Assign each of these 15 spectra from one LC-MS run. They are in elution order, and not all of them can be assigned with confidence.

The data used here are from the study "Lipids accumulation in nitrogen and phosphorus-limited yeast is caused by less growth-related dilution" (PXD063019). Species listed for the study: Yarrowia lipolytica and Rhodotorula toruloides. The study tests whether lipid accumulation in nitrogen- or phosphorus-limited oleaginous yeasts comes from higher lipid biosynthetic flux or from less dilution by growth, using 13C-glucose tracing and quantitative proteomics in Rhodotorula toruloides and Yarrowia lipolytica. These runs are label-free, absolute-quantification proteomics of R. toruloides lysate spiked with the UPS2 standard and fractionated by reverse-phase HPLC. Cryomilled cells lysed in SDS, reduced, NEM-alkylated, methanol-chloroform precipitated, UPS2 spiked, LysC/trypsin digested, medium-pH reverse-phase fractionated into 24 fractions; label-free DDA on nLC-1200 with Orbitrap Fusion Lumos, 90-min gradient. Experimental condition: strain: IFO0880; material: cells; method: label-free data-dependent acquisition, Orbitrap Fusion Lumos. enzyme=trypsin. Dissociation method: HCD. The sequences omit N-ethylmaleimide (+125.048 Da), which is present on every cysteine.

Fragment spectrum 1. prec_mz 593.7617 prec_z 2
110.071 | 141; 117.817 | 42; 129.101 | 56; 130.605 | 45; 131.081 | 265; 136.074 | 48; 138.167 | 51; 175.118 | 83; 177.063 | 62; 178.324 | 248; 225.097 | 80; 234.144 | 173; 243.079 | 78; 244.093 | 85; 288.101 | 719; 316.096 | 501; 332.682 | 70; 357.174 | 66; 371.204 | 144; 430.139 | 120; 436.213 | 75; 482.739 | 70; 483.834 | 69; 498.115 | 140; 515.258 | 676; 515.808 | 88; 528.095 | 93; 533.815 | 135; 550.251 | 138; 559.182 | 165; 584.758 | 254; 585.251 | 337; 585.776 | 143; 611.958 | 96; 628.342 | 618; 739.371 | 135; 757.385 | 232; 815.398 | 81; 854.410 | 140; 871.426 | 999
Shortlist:
1. SCNELGSHSK | 99%
Calculated mass: 1185.5084 Da
Assigned peaks: [(110.071, "Imm-H"), (129.101, "y1-H2O"), (225.097, "internal-SH"), (234.144, "y2"), (244.093, "internal-NE"), (288.101, "a2"), (316.096, "b2"), (371.204, "y3"), (430.139, "b3"), (436.213, "y8(2+)"), (515.258, "y5"), (550.251, "y9(2+)"), (559.182, "b4"), (584.758, "precursor-H2O(2+)"), (585.251, "precursor-NH3(2+)"), (628.342, "y6"), (739.371, "y7-H2O"), (757.385, "y7"), (871.426, "y8")]

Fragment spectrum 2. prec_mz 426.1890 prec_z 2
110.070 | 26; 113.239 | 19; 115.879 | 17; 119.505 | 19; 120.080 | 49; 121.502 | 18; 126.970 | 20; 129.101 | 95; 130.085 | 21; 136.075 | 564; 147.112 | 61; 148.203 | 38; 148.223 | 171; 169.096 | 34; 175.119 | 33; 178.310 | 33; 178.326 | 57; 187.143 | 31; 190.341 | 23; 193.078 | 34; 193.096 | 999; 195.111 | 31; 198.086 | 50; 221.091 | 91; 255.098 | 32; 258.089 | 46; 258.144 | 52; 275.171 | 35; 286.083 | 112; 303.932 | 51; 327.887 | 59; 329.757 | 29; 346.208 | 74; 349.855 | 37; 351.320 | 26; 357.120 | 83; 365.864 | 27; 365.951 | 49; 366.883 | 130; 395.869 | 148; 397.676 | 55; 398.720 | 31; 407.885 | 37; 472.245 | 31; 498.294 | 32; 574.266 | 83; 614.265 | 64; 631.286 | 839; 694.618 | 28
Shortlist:
1. GYGCAQK | 99%
Calculated mass: 850.3643 Da
Assigned peaks: [(129.101, "y1-H2O"), (130.085, "y1-NH3"), (136.075, "Imm-Y"), (147.112, "y1"), (193.096, "a2"), (221.091, "b2"), (258.089, "internal-GC-CO"), (258.144, "y2-NH3"), (275.171, "y2"), (286.083, "internal-GC"), (346.208, "y3"), (357.120, "internal-GCA"), (397.676, "y6(2+)"), (574.266, "y4"), (614.265, "y5-NH3"), (631.286, "y5")]

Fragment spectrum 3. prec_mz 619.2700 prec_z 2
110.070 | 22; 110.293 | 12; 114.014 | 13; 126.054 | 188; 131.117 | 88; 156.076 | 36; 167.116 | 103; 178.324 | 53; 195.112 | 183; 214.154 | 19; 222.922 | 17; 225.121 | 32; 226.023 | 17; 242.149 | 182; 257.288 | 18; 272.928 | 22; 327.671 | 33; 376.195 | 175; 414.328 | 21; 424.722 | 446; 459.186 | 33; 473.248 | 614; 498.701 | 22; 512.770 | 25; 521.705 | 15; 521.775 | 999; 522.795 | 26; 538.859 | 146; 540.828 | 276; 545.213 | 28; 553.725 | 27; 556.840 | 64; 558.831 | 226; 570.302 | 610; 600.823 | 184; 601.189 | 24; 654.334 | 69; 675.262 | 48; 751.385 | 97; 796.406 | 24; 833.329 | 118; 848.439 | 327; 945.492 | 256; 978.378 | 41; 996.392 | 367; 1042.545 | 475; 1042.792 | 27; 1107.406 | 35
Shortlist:
1. LQYGTSESSEH | 80%
Assigned peaks: [(110.070, "Imm-H"), (156.076, "y1"), (214.154, "a2"), (225.121, "b2-NH3"), (242.149, "b2"), (459.186, "y4"), (498.701, "y9(2+)"), (553.725, "y10-H2O(2+)"), (675.262, "y6"), (833.329, "y8"), (978.378, "y9-H2O"), (996.392, "y9"), (1107.406, "y10-NH3")]

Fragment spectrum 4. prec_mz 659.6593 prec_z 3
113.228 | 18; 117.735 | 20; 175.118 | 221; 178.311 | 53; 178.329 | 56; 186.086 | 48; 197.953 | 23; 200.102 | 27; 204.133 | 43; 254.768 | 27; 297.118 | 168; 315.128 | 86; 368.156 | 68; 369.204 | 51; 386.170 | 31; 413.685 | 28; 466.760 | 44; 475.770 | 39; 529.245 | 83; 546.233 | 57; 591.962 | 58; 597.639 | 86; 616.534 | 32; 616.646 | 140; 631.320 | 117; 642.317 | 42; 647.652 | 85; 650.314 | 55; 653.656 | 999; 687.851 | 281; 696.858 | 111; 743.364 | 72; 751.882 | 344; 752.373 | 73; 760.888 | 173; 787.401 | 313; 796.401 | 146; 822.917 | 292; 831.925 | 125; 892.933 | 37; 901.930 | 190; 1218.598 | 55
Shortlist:
1. EGQAAQGGAAGEGRPPRPDR | 90%
Calculated mass: 1975.9572 Da
Assigned peaks: [(175.118, "y1"), (186.086, "internal-GQ"), (200.102, "internal-QA"), (297.118, "b3-H2O"), (315.128, "b3"), (368.156, "b4-H2O"), (369.204, "y6(2+)"), (386.170, "b4"), (466.760, "y8-H2O(2+)"), (475.770, "y8(2+)"), (597.639, "y18(3+)"), (616.646, "y19(3+)"), (631.320, "y12-NH3(2+)"), (653.656, "precursor-H2O(3+)"), (687.851, "y14-H2O(2+)"), (696.858, "y14(2+)"), (751.882, "y15-H2O(2+)"), (752.373, "y15-NH3(2+)"), (760.888, "y15(2+)"), (787.401, "y16-H2O(2+)"), (796.401, "y16(2+)"), (822.917, "y17-H2O(2+)"), (831.925, "y17(2+)"), (892.933, "b19-H2O(2+)"), (901.930, "b19(2+)")]

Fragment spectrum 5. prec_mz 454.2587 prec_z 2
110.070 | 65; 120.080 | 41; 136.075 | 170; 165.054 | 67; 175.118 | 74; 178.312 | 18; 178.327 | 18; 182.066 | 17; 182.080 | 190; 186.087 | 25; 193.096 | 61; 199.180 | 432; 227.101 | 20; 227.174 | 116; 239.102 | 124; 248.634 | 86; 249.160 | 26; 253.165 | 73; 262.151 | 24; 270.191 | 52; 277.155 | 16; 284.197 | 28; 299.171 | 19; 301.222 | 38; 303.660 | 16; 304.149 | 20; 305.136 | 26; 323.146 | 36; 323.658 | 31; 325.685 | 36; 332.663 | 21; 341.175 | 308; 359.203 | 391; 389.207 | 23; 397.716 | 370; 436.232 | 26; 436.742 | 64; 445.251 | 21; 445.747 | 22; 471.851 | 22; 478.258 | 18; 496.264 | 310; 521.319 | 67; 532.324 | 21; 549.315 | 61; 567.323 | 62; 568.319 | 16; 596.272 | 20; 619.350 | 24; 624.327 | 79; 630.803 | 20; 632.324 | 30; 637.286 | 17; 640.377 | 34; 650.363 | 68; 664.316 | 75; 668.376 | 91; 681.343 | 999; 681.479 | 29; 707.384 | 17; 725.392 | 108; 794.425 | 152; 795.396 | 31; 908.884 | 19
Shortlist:
1. LLGQHPSR | 99%
Calculated mass: 906.5035 Da
Assigned peaks: [(110.070, "Imm-H"), (175.118, "y1"), (186.087, "internal-GQ"), (199.180, "a2"), (227.174, "b2"), (248.634, "y4(2+)"), (262.151, "y2"), (284.197, "b3"), (299.171, "internal-LGQ"), (303.660, "y5-H2O(2+)"), (304.149, "y5-NH3(2+)"), (323.146, "internal-GQH"), (332.663, "y6-NH3(2+)"), (341.175, "y6(2+)"), (359.203, "y3"), (389.207, "y7-NH3(2+)"), (397.716, "y7(2+)"), (436.232, "internal-LGQH"), (445.251, "precursor-H2O(2+)"), (445.747, "precursor-NH3(2+)"), (478.258, "y4-H2O"), (496.264, "y4"), (521.319, "a5"), (549.315, "b5"), (624.327, "y5"), (664.316, "y6-NH3"), (681.343, "y6"), (794.425, "y7")]

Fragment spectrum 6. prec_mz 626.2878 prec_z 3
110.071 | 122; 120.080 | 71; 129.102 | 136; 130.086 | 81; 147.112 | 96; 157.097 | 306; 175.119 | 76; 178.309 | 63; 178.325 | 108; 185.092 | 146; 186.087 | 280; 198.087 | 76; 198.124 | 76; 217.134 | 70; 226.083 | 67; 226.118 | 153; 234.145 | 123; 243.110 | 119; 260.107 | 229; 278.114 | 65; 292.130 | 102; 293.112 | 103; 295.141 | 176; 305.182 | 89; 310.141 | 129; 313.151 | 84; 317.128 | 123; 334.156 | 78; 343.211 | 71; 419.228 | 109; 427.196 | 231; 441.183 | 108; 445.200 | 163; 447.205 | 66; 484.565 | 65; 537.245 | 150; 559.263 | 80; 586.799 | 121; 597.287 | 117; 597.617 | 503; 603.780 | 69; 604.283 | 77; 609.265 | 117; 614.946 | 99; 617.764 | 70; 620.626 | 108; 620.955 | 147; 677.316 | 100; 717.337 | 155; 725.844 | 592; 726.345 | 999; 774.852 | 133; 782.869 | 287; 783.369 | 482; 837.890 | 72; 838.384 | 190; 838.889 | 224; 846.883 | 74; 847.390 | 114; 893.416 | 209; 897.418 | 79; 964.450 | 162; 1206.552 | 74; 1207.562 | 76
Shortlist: no reliable match

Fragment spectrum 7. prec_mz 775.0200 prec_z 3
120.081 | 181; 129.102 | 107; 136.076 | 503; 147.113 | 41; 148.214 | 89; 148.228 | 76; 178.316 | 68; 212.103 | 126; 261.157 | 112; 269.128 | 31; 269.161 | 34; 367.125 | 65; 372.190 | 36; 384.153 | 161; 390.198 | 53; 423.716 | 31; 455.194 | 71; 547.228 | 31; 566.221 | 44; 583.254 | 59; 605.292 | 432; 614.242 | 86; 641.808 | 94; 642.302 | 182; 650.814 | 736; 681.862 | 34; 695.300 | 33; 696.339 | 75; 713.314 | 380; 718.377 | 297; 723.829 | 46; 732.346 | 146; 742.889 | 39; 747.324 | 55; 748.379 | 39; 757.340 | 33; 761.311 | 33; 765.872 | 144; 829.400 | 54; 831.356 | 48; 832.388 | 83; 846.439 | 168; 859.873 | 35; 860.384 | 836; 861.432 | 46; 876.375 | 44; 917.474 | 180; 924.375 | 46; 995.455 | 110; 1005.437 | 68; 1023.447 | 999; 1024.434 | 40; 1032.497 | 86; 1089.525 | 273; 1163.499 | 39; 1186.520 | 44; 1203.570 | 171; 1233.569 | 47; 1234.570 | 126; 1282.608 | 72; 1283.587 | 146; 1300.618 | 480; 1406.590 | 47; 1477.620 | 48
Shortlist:
1. KED[-18.0106]GSDVFYPNGDAQISQENK | 25%
2. KEDGSD[-18.0106]VFYPNGDAQISQENK | 25%
3. KEDGS[-18.0106]DVFYPNGDAQISQENK | 20%
4. KE[-18.0106]DGSDVFYPNGDAQISQENK | 15%
Localization is not certain.
Assigned peaks for the leading candidate: [(120.081, "Imm-F"), (129.102, "y1-H2O"), (136.076, "Imm-Y"), (147.113, "y1"), (212.103, "internal-PN"), (261.157, "y2"), (269.128, "internal-PNG"), (372.190, "y3-H2O"), (384.153, "internal-PNGD"), (390.198, "y3"), (423.716, "y7(2+)"), (455.194, "internal-PNGDA"), (583.254, "internal-PNGDAQ"), (605.292, "y5"), (614.242, "b6"), (641.808, "y12-H2O(2+)"), (642.302, "y12-NH3(2+)"), (650.814, "y12(2+)"), (695.300, "b7-H2O"), (713.314, "b7"), (718.377, "y6"), (723.829, "y13-NH3(2+)"), (732.346, "y13(2+)"), (829.400, "y7-NH3"), (832.388, "a8"), (846.439, "y7"), (860.384, "b8"), (917.474, "y8"), (995.455, "a9"), (1005.437, "b9-H2O"), (1023.447, "b9"), (1032.497, "y9"), (1089.525, "y10"), (1203.570, "y11"), (1282.608, "y12-H2O"), (1283.587, "y12-NH3"), (1300.618, "y12"), (1406.590, "b13"), (1477.620, "b14")]

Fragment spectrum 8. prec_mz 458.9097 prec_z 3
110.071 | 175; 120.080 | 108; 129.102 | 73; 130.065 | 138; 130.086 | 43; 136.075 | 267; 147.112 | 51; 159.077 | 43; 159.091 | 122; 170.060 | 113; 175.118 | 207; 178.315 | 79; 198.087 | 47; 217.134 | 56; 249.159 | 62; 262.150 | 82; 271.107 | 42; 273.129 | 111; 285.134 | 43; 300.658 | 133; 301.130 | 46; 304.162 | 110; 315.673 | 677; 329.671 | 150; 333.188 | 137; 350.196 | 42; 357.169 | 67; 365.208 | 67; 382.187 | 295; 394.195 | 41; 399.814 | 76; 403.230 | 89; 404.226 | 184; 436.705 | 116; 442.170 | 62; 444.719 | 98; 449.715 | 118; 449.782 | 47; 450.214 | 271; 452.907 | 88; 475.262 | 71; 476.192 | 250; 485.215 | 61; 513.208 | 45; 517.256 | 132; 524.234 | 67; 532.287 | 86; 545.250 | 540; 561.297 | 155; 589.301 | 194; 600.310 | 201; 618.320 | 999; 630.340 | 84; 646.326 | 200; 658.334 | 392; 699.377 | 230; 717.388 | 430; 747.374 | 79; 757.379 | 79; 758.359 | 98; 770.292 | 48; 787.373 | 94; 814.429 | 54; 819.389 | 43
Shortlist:
1. PFHYIVGTGVER | 99%
Calculated mass: 1373.7092 Da
Assigned peaks: [(110.071, "Imm-H"), (120.080, "Imm-F"), (136.075, "Imm-Y"), (159.077, "internal-GT"), (175.118, "y1"), (217.134, "a2"), (273.129, "b4(2+)"), (285.134, "internal-FH"), (300.658, "y6-H2O(2+)"), (301.130, "internal-HY"), (304.162, "y2"), (329.671, "b5(2+)"), (350.196, "y7-H2O(2+)"), (382.187, "b3"), (403.230, "y3"), (452.907, "precursor-H2O(3+)"), (517.256, "a4"), (545.250, "b4"), (561.297, "y5"), (600.310, "y6-H2O"), (618.320, "y6"), (630.340, "a5"), (658.334, "b5"), (699.377, "y7-H2O"), (717.388, "y7"), (814.429, "b7")]

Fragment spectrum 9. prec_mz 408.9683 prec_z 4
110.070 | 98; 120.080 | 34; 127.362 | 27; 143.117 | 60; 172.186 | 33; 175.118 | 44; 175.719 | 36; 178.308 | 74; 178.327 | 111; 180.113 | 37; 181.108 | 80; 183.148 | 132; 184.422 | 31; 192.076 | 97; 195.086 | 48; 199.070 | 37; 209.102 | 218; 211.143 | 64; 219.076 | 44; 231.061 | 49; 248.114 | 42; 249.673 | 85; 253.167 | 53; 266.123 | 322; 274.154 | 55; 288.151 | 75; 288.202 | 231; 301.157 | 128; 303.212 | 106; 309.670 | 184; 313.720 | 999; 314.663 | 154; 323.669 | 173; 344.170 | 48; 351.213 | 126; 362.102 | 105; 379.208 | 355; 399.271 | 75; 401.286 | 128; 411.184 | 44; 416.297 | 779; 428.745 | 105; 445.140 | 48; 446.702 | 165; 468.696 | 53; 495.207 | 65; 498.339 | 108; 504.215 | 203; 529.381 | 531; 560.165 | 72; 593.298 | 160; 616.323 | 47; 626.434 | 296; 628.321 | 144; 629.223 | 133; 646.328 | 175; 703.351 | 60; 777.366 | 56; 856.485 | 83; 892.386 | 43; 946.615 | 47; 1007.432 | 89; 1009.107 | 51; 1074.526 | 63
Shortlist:
1. AHGLPT[-18.0106]SMDDPLIRK | 55%
2. AHGLPTS[-18.0106]MDDPLIRK | 35%
Localization is not certain.
Assigned peaks for the leading candidate: [(110.070, "Imm-H"), (181.108, "a2"), (183.148, "internal-LP-CO"), (195.086, "internal-HG"), (209.102, "b2"), (211.143, "internal-LP"), (231.061, "internal-DD"), (248.114, "b3-H2O"), (266.123, "b3"), (303.212, "y2"), (313.720, "y5(2+)"), (314.663, "b7-H2O(2+)"), (323.669, "b7(2+)"), (351.213, "a4"), (362.102, "internal-MDD"), (379.208, "b4"), (399.271, "y3-NH3"), (416.297, "y3"), (428.745, "y7(2+)"), (446.702, "b9(2+)"), (495.207, "b10-H2O(2+)"), (504.215, "b10(2+)"), (529.381, "y4"), (626.434, "y5"), (628.321, "b7-H2O"), (629.223, "internal-PT[-18.0106]SMDD"), (646.328, "b7"), (777.366, "b8"), (856.485, "y7"), (892.386, "b9"), (1007.432, "b10")]

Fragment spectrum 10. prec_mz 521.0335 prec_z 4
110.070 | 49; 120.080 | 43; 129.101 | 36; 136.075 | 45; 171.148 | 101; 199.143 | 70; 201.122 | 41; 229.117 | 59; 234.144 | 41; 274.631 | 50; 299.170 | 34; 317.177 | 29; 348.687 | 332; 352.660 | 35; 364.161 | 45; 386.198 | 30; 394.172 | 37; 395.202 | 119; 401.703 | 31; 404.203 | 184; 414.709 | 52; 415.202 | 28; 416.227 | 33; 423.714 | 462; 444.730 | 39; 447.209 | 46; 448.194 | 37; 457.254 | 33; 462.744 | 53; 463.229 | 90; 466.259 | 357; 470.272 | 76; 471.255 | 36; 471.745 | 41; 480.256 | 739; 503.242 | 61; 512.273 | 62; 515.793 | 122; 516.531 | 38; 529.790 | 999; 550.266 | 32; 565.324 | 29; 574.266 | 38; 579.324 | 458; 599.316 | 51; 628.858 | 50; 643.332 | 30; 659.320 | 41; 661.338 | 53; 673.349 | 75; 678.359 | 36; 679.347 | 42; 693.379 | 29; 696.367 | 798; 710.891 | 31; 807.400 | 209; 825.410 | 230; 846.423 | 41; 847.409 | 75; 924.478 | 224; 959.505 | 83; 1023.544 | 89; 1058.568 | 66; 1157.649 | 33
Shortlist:
1. QQAHT[-18.0106]LQGLVVVEPEHVSK | 85%
Calculated mass: 2080.1065 Da
Assigned peaks: [(110.070, "Imm-H"), (129.101, "y1-H2O"), (171.148, "internal-VV-CO"), (199.143, "internal-VV"), (201.122, "internal-VE-CO"), (229.117, "internal-VE"), (234.144, "y2"), (274.631, "b5(2+)"), (299.170, "internal-LQG"), (348.687, "y6(2+)"), (364.161, "internal-PEH"), (386.198, "b7-H2O(2+)"), (395.202, "b7(2+)"), (404.203, "y7-H2O(2+)"), (414.709, "b8-H2O(2+)"), (415.202, "b8-NH3(2+)"), (423.714, "b8(2+)"), (447.209, "b4-H2O"), (448.194, "b4-NH3"), (462.744, "y8(2+)"), (463.229, "internal-PEHV"), (470.272, "y4"), (471.255, "b9-H2O(2+)"), (471.745, "b9-NH3(2+)"), (480.256, "b9(2+)"), (512.273, "y9(2+)"), (516.531, "precursor-H2O(4+)"), (529.790, "b10(2+)"), (550.266, "internal-PEHVS"), (579.324, "b11(2+)"), (599.316, "y5"), (628.858, "b12(2+)"), (643.332, "b6-H2O"), (661.338, "b6"), (678.359, "y6-H2O"), (679.347, "y6-NH3"), (693.379, "b13(2+)"), (696.367, "y6"), (710.891, "y13(2+)"), (807.400, "y7-H2O"), (825.410, "y7"), (846.423, "b8"), (924.478, "y8"), (959.505, "b9"), (1023.544, "y9"), (1058.568, "b10"), (1157.649, "b11")]

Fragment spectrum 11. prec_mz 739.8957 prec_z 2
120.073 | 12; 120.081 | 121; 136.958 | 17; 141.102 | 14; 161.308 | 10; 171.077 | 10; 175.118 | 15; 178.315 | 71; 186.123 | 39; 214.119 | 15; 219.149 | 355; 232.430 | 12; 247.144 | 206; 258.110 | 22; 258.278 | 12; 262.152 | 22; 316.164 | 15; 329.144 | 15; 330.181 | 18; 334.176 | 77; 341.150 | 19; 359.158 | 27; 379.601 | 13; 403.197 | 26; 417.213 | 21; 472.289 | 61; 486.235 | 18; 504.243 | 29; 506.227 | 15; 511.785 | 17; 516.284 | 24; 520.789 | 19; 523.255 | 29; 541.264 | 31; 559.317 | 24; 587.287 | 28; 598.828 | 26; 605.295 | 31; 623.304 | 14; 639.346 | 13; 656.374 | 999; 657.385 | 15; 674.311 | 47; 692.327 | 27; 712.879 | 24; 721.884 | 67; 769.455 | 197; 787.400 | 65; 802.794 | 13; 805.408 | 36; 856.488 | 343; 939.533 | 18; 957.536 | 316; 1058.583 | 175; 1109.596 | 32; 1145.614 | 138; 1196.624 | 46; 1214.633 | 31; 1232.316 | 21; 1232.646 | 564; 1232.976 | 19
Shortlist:
1. FVSSTTSLPSPLSR | 99%
Calculated mass: 1477.7777 Da
Assigned peaks: [(120.081, "Imm-F"), (175.118, "y1"), (219.149, "a2"), (247.144, "b2"), (262.152, "y2"), (316.164, "b3-H2O"), (334.176, "b3"), (403.197, "b4-H2O"), (472.289, "y4"), (504.243, "b5-H2O"), (520.789, "y10-H2O(2+)"), (559.317, "y5"), (605.295, "b6-H2O"), (623.304, "b6"), (639.346, "y6-NH3"), (656.374, "y6"), (692.327, "b7-H2O"), (769.455, "y7"), (805.408, "b8-H2O"), (856.488, "y8"), (939.533, "y9-H2O"), (957.536, "y9"), (1058.583, "y10"), (1145.614, "y11"), (1214.633, "y12-H2O"), (1232.646, "y12")]

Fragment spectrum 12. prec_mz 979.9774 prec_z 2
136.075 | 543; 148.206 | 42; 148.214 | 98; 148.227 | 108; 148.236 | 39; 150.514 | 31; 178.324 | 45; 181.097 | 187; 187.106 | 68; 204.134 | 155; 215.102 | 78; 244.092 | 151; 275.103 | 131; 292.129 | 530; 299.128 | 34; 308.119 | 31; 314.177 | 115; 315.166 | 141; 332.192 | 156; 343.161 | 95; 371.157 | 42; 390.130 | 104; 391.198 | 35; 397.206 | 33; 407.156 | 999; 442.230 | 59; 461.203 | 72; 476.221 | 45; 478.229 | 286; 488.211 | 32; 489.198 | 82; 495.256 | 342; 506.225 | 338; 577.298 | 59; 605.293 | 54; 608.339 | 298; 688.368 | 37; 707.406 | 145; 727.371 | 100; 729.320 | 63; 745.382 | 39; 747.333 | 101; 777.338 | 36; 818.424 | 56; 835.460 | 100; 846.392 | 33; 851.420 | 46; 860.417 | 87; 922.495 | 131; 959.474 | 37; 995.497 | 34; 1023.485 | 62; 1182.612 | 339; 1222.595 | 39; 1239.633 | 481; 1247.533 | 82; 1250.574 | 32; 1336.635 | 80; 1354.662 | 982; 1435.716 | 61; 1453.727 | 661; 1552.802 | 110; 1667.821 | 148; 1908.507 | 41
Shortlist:
1. YQDVVN[+0.9840]GPYSQVLYQGK | 99%
Calculated mass: 1957.9422 Da
Assigned peaks: [(136.075, "Imm-Y"), (187.106, "y2-NH3"), (204.134, "y2"), (215.102, "internal-DV"), (244.092, "internal-QD"), (275.103, "b2-NH3"), (292.129, "b2"), (315.166, "y3-NH3"), (332.192, "y3"), (343.161, "internal-QDV"), (390.130, "b3-NH3"), (407.156, "b3"), (442.230, "internal-QDVV"), (478.229, "y4-NH3"), (488.211, "b4-H2O"), (489.198, "b4-NH3"), (495.256, "y4"), (506.225, "b4"), (577.298, "a5"), (605.293, "b5"), (608.339, "y5"), (688.368, "internal-PYSQVL"), (707.406, "y6"), (727.371, "y13(2+)"), (777.338, "b7"), (835.460, "y7"), (922.495, "y8"), (1182.612, "y10"), (1239.633, "y11"), (1354.662, "y12"), (1435.716, "y13-H2O"), (1453.727, "y13"), (1552.802, "y14"), (1667.821, "y15")]

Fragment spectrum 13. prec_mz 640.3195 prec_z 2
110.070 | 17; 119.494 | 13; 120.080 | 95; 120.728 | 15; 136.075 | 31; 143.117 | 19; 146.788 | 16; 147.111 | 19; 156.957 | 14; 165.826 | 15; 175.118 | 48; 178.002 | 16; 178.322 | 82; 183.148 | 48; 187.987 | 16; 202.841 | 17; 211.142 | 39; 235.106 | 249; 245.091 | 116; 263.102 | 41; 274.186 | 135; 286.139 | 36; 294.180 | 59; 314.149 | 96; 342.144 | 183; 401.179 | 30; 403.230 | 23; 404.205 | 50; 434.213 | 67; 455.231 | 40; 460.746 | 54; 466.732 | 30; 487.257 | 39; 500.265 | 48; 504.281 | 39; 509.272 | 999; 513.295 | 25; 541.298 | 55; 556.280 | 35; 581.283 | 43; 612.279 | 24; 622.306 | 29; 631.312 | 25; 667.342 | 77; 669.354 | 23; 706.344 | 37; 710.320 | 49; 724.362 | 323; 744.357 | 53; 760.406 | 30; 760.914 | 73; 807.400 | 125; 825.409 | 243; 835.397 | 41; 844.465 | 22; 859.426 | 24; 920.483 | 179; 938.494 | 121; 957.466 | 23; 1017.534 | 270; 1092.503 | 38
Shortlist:
1. DFPLT[-18.0106]GYTEVR | 80%
Assigned peaks: [(120.080, "Imm-F"), (136.075, "Imm-Y"), (175.118, "y1"), (183.148, "internal-PL-CO"), (211.142, "internal-PL"), (235.106, "a2"), (245.091, "b2-H2O"), (263.102, "b2"), (274.186, "y2"), (294.180, "internal-PLT[-18.0106]"), (342.144, "b3-H2O"), (403.230, "y3"), (404.205, "y7(2+)"), (455.231, "b4-H2O"), (460.746, "y8(2+)"), (500.265, "y9-H2O(2+)"), (504.281, "y4"), (509.272, "y9(2+)"), (556.280, "b5"), (631.312, "precursor-H2O(2+)"), (667.342, "y5"), (724.362, "y6"), (807.400, "y7"), (920.483, "y8"), (1017.534, "y9")]

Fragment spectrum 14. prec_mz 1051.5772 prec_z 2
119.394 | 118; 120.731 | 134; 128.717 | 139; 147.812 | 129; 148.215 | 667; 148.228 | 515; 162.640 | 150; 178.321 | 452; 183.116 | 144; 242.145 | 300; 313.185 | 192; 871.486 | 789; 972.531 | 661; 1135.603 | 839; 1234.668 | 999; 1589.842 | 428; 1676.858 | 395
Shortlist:
1. LGALASGANIVYTPENGITLK | 85%
Calculated mass: 2101.1419 Da
Assigned peaks: [(242.145, "b3"), (313.185, "internal-GALA"), (871.486, "y8"), (972.531, "y9"), (1135.603, "y10"), (1234.668, "y11"), (1589.842, "y15"), (1676.858, "y16")]

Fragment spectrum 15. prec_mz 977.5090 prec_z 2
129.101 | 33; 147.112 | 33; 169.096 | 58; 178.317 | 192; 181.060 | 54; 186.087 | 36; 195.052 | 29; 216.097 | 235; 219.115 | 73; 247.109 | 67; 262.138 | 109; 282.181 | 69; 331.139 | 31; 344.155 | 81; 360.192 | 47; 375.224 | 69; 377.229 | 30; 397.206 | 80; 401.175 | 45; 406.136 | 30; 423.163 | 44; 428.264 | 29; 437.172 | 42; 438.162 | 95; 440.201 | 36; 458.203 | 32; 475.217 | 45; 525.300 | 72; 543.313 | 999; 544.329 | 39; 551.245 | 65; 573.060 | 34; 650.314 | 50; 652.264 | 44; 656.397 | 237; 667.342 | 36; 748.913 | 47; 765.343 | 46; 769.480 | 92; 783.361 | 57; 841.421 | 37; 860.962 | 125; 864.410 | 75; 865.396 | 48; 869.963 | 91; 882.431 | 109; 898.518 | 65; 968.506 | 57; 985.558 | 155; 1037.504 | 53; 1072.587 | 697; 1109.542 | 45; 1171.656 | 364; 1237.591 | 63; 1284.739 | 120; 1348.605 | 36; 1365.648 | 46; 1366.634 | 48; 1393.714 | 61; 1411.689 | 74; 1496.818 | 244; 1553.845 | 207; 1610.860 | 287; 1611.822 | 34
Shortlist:
1. SQQGGPDLVSSEIIPALDK | 50%
2. SQQGGPDLVSSEILPALDK | 50%
The sequence fits with Ile and with Leu.
Assigned peaks for the leading candidate: [(129.101, "y1-H2O"), (147.112, "y1"), (169.096, "internal-PA"), (186.087, "internal-QG"), (216.097, "b2"), (262.138, "y2"), (282.181, "internal-IPA"), (344.155, "b3"), (375.224, "y3"), (397.206, "internal-PALD"), (401.175, "b4"), (458.203, "b5"), (525.300, "y5-H2O"), (543.313, "y5"), (652.264, "b7-H2O"), (656.397, "y6"), (748.913, "y14(2+)"), (769.480, "y7"), (783.361, "b8"), (860.962, "y17-H2O(2+)"), (865.396, "b9-NH3"), (869.963, "y17(2+)"), (882.431, "b9"), (898.518, "y8"), (968.506, "precursor-H2O(2+)"), (985.558, "y9"), (1072.587, "y10"), (1171.656, "y11"), (1284.739, "y12"), (1496.818, "y14"), (1553.845, "y15"), (1610.860, "y16")]